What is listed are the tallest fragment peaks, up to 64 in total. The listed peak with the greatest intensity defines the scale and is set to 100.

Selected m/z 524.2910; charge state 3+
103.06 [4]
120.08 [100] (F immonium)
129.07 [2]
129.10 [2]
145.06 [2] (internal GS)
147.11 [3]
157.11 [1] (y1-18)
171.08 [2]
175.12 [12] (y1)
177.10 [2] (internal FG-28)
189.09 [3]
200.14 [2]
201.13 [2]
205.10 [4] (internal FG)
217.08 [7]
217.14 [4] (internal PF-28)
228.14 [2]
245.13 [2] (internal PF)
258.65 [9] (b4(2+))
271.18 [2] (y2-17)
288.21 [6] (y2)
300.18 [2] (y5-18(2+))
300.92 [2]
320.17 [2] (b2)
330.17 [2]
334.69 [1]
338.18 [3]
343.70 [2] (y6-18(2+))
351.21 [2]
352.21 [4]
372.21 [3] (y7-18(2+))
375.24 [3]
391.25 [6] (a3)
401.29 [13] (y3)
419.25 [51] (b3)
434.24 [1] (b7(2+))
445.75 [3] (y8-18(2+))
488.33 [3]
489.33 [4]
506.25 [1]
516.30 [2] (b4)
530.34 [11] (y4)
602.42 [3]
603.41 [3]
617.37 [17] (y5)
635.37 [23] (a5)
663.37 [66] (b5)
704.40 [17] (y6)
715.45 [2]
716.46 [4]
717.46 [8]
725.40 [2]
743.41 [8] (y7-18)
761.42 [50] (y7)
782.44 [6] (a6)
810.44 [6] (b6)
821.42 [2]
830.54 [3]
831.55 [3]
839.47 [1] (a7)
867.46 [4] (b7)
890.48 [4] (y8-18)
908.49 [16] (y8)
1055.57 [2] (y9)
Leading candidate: RYVPFFGSSELLR
Conf.: 0.99
Modifications: none
Molecular formula: C74H111N19O19
Cleavages seen: 11 of 12
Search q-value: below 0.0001
Residues whose order the peaks leave open: R1-Y2
Probably co-isolated: TDINLLSLR (2+), giving b2 217.08, b3 330.17, y3 375.24, y4 488.33, y6 715.45

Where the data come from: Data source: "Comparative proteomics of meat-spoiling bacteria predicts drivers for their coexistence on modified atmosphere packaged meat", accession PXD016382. Experimental condition: material: bacterial cells; medium: meat simulation medium; time: exponential growth phase. Enzymatic digestion was performed using trypsin. The instrument in this experiment was Q Exactive HF-X; ions were fragmented by HCD.